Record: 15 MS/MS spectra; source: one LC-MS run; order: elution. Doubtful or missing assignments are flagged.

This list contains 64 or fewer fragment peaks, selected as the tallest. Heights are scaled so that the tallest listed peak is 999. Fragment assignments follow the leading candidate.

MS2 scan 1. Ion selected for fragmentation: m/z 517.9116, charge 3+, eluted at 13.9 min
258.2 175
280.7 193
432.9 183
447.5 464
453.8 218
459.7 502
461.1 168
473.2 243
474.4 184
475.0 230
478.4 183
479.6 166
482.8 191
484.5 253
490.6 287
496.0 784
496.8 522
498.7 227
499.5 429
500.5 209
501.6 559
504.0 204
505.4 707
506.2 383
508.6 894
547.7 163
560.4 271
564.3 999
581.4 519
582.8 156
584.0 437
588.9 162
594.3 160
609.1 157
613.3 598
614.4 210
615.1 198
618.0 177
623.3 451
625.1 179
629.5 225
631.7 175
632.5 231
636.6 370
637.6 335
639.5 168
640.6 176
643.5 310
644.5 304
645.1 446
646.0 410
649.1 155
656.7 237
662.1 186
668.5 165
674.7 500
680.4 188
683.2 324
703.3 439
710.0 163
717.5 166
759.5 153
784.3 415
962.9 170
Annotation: {"y11^2": 683.2, "b7": 759.5, "b8^2": 453.8, "b10^2": 582.8, "b11^2": 639.5, "b12^2": 703.3, "y2-NH3": 258.2}
Proposed sequence: ADKTEVDM(+15.99)EEIQK, 70%
Neutral mass: 1550.713 Da

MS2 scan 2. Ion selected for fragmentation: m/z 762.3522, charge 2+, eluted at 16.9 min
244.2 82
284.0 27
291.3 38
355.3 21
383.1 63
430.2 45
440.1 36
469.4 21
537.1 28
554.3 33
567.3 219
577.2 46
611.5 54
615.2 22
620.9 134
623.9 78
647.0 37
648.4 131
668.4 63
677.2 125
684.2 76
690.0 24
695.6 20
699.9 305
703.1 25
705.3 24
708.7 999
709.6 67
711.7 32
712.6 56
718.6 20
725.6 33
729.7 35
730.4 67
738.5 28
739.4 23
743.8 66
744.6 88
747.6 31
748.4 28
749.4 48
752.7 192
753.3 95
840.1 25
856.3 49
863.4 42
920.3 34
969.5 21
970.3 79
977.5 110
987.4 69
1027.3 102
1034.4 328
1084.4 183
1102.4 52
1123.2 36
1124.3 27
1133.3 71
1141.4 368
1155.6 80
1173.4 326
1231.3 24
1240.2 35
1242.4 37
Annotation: none
Proposed sequence: unassigned
Neutral mass: 1522.690 Da

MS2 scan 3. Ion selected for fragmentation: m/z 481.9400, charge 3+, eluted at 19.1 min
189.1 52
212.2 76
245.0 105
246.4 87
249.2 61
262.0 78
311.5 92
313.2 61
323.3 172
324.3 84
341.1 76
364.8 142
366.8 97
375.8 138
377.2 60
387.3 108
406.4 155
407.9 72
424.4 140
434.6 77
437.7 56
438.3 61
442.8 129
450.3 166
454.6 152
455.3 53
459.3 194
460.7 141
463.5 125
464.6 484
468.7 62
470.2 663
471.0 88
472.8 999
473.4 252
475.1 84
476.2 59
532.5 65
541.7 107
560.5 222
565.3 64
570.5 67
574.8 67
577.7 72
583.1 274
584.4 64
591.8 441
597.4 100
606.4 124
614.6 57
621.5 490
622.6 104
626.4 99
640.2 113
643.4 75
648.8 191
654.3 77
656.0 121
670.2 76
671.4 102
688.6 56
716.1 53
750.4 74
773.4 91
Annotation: {"y2": 246.4, "y4": 459.3, "y5": 560.5, "y11^2": 591.8, "y12^2": 648.8, "b2": 262.0, "b6": 643.4, "b8^2": 442.8}
Proposed sequence: FNGKPVIQTNVAR, 90%
Mods: none; Formula: C64H106N20O18; Bond coverage: 6 of 12; Neutral mass: 1442.798 Da

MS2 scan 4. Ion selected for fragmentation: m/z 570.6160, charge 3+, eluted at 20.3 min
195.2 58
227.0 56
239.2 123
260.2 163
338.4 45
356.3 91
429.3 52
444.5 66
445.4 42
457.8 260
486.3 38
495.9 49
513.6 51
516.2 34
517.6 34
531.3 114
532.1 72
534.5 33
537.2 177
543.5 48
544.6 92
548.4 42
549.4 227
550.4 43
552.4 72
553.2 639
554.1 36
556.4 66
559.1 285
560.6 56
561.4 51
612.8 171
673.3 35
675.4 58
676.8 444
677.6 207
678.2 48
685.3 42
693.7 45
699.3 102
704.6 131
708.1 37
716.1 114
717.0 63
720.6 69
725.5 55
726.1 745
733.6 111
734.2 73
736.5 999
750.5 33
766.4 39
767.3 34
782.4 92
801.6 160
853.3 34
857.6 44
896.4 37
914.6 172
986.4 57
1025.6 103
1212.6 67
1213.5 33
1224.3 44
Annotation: none
Proposed sequence: no confident match
Neutral mass: 1708.826 Da

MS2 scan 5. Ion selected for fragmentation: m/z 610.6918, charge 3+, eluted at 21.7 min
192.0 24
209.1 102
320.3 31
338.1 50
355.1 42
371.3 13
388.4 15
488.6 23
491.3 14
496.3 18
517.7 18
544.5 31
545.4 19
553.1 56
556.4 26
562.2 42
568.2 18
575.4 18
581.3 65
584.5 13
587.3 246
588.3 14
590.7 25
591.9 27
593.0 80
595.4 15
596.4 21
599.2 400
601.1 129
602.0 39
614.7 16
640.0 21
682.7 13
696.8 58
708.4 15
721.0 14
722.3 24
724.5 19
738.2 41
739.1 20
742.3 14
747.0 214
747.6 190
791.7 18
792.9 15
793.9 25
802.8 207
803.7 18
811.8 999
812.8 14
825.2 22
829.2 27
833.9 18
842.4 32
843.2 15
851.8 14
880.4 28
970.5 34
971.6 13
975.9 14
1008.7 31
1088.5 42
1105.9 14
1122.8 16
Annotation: none
Proposed sequence: no peptide assigned
Neutral mass: 1829.054 Da

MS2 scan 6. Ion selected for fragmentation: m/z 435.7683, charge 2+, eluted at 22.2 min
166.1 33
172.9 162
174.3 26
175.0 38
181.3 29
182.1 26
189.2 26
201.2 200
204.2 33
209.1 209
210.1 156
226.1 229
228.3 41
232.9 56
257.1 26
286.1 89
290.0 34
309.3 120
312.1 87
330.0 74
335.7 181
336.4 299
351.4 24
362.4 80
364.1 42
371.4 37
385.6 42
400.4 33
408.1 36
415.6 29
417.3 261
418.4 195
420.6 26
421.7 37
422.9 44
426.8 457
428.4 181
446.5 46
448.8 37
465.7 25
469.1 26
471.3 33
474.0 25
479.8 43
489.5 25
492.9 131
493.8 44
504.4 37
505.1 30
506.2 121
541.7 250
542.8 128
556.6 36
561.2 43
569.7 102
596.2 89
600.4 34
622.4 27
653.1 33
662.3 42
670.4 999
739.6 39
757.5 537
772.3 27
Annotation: {"y4": 428.4, "y6": 670.4, "y6^2": 335.7, "y7": 757.5, "b2": 201.2, "b3-H2O": 312.1, "p-H2O^2": 426.8}
Proposed sequence: ISEIPIAK, 75%
Neutral mass: 869.522 Da

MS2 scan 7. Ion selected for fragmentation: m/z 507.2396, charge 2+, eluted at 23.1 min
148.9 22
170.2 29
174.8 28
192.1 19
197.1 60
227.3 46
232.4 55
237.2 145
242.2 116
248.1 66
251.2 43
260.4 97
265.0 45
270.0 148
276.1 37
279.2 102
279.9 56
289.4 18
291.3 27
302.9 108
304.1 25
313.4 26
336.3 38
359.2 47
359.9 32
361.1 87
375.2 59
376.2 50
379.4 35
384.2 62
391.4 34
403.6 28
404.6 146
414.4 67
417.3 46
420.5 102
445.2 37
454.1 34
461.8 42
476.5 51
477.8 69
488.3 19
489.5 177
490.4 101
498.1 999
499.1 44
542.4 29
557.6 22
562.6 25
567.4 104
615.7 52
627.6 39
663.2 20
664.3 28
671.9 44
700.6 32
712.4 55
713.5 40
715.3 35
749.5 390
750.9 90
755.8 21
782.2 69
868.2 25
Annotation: none
Proposed sequence: unassigned
Neutral mass: 1012.465 Da

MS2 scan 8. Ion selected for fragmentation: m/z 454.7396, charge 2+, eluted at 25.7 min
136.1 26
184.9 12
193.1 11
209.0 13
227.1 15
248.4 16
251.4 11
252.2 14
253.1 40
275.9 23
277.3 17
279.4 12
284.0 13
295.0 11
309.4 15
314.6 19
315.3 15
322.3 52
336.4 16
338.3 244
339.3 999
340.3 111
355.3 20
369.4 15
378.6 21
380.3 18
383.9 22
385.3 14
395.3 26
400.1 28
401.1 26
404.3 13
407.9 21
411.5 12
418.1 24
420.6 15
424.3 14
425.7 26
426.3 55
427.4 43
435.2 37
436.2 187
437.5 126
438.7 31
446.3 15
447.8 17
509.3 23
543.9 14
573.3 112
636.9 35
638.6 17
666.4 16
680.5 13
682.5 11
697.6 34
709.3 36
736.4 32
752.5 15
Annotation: none
Proposed sequence: not identified
Neutral mass: 907.465 Da

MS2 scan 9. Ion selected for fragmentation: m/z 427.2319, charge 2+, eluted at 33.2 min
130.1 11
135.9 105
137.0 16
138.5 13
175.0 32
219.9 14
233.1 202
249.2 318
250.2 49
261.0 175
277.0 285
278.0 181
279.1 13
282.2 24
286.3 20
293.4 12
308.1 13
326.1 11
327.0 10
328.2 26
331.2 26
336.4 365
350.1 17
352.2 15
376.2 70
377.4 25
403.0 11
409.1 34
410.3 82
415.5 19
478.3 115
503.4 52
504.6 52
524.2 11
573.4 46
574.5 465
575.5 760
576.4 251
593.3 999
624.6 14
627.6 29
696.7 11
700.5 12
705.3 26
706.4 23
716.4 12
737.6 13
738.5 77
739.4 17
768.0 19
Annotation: {"y1": 175.0, "y3": 331.2, "y4": 478.3, "y5": 593.3, "b2": 261.0, "b3": 376.2, "a2": 233.1, "b3 M+1": 377.4}
Proposed sequence: FIDFGVR, 80%
Neutral mass: 852.449 Da

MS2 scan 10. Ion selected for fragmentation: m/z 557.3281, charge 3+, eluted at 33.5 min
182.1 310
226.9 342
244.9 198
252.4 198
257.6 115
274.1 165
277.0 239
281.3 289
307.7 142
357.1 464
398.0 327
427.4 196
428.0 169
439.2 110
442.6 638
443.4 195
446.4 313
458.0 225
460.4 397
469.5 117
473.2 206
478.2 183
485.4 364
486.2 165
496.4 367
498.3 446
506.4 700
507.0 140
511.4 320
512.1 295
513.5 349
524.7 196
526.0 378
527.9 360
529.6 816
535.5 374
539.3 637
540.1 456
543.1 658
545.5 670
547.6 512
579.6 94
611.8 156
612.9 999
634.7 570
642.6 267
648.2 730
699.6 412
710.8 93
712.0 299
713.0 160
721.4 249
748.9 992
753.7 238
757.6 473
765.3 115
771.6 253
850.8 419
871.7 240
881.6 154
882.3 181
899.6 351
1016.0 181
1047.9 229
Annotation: none
Proposed sequence: no peptide assigned
Neutral mass: 1668.962 Da

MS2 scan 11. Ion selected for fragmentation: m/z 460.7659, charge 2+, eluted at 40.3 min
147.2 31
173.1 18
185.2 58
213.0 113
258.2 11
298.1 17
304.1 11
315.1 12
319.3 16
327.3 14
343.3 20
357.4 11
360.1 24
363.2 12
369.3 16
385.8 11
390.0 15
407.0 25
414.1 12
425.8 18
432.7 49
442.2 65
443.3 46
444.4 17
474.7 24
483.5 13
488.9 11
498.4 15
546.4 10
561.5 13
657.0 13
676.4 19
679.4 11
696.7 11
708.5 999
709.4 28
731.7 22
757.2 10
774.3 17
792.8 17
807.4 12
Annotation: {"y1": 147.2, "y5": 708.5, "b2": 213.0, "b3": 360.1, "a2": 185.2, "y5 M+1": 709.4}
Proposed sequence: LVFEWVK, 80%
Neutral mass: 919.517 Da

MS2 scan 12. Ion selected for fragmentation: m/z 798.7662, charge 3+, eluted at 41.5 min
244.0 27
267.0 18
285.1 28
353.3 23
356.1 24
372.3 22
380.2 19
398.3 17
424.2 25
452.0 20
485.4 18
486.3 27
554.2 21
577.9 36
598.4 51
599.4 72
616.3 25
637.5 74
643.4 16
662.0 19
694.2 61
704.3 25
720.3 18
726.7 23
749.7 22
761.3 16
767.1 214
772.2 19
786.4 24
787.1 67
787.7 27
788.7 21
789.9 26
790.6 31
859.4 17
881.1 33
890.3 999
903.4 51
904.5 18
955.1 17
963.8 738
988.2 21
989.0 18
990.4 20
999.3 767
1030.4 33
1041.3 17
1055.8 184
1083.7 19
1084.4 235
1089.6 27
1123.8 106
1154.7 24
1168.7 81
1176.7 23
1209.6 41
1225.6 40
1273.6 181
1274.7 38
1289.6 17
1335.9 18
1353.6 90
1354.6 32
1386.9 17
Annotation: {"y10": 1154.7, "y10^2": 577.9, "y16^2": 890.3, "y17^2": 963.8, "y18^2": 999.3, "y19^2": 1055.8, "y20^2": 1084.4, "b3": 285.1, "b4": 398.3, "b6": 616.3, "y16-H2O^2": 881.1, "b6-H2O": 598.4, "b6-NH3": 599.4}
Proposed sequence: INGLAFPQNLGDGLERPILNDK, 90%
Mods: none; Formula: C106H172N30O33; Bond coverage: 6 of 21; Neutral mass: 2393.277 Da

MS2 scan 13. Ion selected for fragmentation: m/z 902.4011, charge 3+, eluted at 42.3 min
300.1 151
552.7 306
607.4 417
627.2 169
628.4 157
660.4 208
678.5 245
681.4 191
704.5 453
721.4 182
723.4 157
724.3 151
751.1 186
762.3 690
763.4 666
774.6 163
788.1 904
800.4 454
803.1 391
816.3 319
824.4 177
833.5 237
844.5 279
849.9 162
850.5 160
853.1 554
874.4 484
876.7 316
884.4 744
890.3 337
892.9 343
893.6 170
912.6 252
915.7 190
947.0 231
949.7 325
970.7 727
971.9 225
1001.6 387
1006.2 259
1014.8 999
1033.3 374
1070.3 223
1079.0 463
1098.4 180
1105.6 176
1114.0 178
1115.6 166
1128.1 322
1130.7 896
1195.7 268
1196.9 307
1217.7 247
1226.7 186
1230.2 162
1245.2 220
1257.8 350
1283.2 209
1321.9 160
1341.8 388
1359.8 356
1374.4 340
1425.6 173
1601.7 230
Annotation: none
Proposed sequence: unassigned
Neutral mass: 2704.181 Da

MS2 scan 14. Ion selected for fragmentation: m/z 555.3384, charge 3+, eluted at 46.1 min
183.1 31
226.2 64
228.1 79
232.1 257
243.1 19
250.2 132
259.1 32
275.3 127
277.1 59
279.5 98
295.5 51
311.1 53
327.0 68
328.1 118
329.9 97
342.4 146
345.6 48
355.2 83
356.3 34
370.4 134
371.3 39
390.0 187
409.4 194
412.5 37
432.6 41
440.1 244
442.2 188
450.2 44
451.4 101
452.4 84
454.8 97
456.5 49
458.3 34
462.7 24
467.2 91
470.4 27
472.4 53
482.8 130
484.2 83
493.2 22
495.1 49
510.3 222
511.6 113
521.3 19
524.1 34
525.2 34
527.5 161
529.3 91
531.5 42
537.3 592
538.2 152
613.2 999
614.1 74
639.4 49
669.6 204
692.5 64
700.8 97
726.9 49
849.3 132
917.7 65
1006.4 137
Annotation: none
Proposed sequence: unassigned
Neutral mass: 1662.993 Da

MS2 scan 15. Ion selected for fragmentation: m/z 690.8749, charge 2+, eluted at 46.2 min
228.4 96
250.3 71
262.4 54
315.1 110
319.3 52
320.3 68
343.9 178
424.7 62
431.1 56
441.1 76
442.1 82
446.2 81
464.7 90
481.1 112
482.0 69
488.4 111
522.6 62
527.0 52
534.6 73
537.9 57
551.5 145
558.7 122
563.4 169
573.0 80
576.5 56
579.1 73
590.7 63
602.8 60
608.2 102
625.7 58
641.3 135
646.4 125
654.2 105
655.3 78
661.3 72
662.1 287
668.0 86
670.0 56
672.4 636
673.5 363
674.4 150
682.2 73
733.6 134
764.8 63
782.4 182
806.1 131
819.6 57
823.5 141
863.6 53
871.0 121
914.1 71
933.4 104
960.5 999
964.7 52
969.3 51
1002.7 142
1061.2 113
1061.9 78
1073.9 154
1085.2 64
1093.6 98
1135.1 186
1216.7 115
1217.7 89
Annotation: {"y8": 960.5, "y9": 1061.2, "b10": 1135.1, "y3-NH3": 343.9}
Proposed sequence: YGVTPLEFIDVK, 45%
Neutral mass: 1379.735 Da

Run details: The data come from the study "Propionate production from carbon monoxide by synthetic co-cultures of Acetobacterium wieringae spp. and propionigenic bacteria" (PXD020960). Species in the dataset: Acetobacterium wieringae and Anaerotignum neopropionicum DSM 3847. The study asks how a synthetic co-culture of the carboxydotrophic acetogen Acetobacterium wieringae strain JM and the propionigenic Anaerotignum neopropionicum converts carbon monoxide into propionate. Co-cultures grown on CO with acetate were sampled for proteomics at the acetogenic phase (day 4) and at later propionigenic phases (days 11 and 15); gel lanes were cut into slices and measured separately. Experimental condition: strain: Acetobacterium wieringae strain JM + Anaerotignum neopropionicum DSM 3847; material: cell pellet; treatment: carbon monoxide with 20 mM acetate; medium: basal medium with 1 mM formate, 0.1 g/L yeast extract, 20 mM acetate, CO/N2/CO2 (50:30:20) headspace; time: day 15; extract: SDS lysate, in-gel trypsin digest; fraction: gel slice 1. Protease used: trypsin. For these measurements the instrument was LTQ Orbitrap and fragmentation was done by CID. Fragments were measured at unit resolution, so match them within 0.5 m/z.